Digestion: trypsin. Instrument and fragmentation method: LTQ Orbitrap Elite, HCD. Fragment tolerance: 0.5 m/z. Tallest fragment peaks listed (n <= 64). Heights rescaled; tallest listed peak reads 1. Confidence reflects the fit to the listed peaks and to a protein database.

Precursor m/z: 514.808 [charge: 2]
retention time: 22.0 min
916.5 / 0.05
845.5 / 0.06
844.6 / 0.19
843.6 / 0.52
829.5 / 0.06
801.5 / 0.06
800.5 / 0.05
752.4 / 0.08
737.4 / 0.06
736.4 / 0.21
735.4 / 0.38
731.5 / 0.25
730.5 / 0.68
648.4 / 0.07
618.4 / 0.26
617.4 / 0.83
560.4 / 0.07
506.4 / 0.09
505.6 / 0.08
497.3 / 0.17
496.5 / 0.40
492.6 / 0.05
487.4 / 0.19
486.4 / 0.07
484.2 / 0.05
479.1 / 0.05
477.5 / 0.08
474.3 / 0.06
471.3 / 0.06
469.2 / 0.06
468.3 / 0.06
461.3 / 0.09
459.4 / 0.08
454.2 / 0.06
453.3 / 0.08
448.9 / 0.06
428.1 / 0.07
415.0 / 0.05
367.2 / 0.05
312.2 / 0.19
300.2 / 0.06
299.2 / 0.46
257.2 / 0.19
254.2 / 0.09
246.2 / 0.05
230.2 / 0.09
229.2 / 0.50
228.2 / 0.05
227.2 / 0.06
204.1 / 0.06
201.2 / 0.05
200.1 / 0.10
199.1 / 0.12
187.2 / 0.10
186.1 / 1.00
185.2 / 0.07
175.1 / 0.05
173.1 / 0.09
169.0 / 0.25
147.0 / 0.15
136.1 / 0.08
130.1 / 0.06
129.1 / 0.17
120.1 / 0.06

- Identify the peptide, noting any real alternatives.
  GQLIGVNTVK
Conf.: almost certain

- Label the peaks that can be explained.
  147.0 (y1 +K), 246.2 (y2 +V), 461.3 (y4 +NT), 560.4 (y5 +V), 617.4 (y6 +G), 730.5 (y7 +I), 843.6 (y8 +L), 486.4 (y9^2 +Q), 186.1 (b2 +GQ), 299.2 (b3 +L), 129.1 (y1-H2O), 229.2 (y2-NH3), 169.0 (b2-NH3), 618.4 (y6 iso1), 731.5 (y7 iso1), 844.6 (y8 iso1)

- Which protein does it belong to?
  Peptidase S1 and S6 chymotrypsin/Hap (Ccel_1890, B8I395, Ruminiclostridium cellulolyticum), residues 384 to 393.

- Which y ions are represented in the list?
  y1, y2, y4, y5, y6, y7, y8 and y9.

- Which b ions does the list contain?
  b2 and b3.

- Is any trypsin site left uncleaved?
  Count: 0.